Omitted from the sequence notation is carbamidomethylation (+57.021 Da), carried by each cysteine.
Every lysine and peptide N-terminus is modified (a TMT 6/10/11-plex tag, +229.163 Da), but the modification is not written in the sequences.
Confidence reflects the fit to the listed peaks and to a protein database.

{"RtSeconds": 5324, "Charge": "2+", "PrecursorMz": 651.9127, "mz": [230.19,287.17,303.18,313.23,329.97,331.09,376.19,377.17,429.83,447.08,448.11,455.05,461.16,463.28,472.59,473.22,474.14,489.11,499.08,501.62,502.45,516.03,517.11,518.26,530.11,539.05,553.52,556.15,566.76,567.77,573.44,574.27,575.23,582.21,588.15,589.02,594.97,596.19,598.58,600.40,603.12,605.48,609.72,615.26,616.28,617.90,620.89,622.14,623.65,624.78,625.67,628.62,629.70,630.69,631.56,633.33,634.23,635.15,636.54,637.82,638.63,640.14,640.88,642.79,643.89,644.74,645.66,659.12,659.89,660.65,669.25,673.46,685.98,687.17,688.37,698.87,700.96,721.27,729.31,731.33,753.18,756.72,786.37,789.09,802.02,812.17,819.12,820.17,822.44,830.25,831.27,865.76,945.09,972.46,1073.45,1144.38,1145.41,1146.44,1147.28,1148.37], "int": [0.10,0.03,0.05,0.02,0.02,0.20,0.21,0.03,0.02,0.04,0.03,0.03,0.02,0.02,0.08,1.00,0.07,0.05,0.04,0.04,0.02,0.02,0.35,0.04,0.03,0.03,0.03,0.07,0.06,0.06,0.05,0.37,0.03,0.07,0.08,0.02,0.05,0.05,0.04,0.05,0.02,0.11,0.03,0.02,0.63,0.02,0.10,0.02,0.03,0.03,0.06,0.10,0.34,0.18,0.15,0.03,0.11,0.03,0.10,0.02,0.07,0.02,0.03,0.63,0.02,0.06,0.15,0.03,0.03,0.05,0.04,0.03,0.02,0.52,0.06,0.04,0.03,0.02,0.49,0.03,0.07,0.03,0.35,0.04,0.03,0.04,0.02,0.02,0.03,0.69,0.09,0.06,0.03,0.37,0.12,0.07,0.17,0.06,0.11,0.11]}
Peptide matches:
* TWVLTPK, 0.99
Formula: C57[13C]8H105N11[15N]2O14; Monoisotopic mass: 1301.8113 Da; Intensity explained: 60%; Cleavages seen: 6 of 6; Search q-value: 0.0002; Neutral mass: 1301.811 Da; Residues whose order the peaks leave open: none
Peak assignments: y1+ = 376.19, y2+ = 473.22, y3+ = 574.27, y4+ = 687.17, y5+ = 786.37, y6+ = 972.46, b1+ = 331.09, b2+ = 517.11, b3+ = 616.28, b4+ = 729.31, b5+ = 830.25, b2-H2O+ = 499.08, a1+ = 303.18, a2+ = 489.11, a3+ = 588.15, precursor-H2O++ = 642.79, y1+ M+1 = 377.17, y2+ M+1 = 474.14, b2+ M+1 = 518.26, y3+ M+1 = 575.23, y4+ M+1 = 688.37, b5+ M+1 = 831.27

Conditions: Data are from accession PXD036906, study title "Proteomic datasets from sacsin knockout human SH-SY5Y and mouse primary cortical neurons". The sample originates from Mus musculus. Digestion protease: trypsin. The fragments were produced by CID. Low-resolution MS/MS; allow 0.5 m/z on fragment masses.